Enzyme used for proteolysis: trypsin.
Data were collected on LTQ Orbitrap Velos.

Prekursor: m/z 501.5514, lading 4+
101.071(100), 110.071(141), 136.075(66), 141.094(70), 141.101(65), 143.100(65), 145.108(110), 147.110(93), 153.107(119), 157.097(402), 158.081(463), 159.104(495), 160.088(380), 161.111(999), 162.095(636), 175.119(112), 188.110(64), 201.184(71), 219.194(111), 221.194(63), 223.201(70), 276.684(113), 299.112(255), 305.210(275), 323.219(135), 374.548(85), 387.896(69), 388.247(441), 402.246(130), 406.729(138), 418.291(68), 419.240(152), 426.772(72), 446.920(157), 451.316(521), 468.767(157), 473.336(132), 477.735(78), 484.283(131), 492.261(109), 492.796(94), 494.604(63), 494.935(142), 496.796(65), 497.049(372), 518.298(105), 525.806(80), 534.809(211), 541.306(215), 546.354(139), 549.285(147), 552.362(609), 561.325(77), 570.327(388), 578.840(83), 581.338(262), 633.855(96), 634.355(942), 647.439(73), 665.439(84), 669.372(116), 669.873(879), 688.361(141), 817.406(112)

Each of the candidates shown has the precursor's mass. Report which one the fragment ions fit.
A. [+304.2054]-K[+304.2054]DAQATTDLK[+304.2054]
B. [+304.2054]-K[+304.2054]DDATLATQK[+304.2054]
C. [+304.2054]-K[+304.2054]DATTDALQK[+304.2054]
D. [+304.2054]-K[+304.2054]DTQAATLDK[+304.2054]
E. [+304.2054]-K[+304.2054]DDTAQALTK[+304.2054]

E. b and y ions matched in the spectrum: 3 for A, 5 for B, 3 for C, 4 for D and 10 for E.

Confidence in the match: 0.99
Assignments: 451.316 = y1; 552.362 = y2; 276.684 = y2 2+; 665.439 = y3; 426.772 = b2 2+; 484.283 = b3 2+; 534.809 = b4 2+; 570.327 = b5 2+; 634.355 = b6 2+; 669.873 = b7 2+; 647.439 = y3-H2O; 525.806 = b4-H2O 2+; 561.325 = b5-H2O 2+; 497.049 = precursor-H2O 4+; 101.071 = Q immonium; 305.210 = tag ion